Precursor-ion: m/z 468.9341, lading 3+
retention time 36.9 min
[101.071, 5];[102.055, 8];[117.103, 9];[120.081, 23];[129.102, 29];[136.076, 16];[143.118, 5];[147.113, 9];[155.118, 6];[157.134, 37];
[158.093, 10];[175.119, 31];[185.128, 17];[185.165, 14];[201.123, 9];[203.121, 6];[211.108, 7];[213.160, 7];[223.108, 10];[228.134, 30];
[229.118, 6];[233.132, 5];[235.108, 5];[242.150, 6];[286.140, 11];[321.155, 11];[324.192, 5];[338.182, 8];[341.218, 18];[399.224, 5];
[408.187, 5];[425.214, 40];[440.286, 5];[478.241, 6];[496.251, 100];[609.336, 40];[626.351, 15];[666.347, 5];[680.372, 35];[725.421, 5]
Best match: VQLVEGVALASYR - confident, 99%
Modifications: none
Chemical formula: C63H105N17O19
Calculated mass: 1403.7773 Da
Error: +2.3 ppm
Matched intensity: 82%
Bond coverage: 10 of 12
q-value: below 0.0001
Residues whose order the peaks leave open: V1-Q2, E5-G6
Fragment ions:
175.119	y1
338.182	y2
425.214	y3
496.251	y4
609.336	y5
680.372	y6
228.134	b2
341.218	b3
440.286	b4
626.351	b6
725.421	b7
158.093	y1-NH3
321.155	y2-NH3
408.187	y3-NH3
478.241	y4-H2O
211.108	b2-NH3
324.192	b3-NH3
157.134	int AL-CO
185.128	int AL
185.165	int LV-CO
201.123	int VE-CO
213.160	int LV
229.118	int VE
242.150	int QL
286.140	int VEG
399.224	int LVEG
101.071	imm. Q
102.055	imm. E
136.076	imm. Y

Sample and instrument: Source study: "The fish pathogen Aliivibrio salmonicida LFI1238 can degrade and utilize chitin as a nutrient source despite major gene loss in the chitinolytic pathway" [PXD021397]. Organism(s): Aliivibrio salmonicida LFI1238. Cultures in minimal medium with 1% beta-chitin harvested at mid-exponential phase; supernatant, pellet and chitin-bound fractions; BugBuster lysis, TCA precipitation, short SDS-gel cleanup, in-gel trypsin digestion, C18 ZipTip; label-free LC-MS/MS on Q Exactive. Sample conditions: strain: LFI1238; medium: minimal medium with 1% beta-chitin as sole carbon source; time: mid-exponential phase. enzyme=trypsin. Instrument and fragmentation method: Q Exactive, HCD.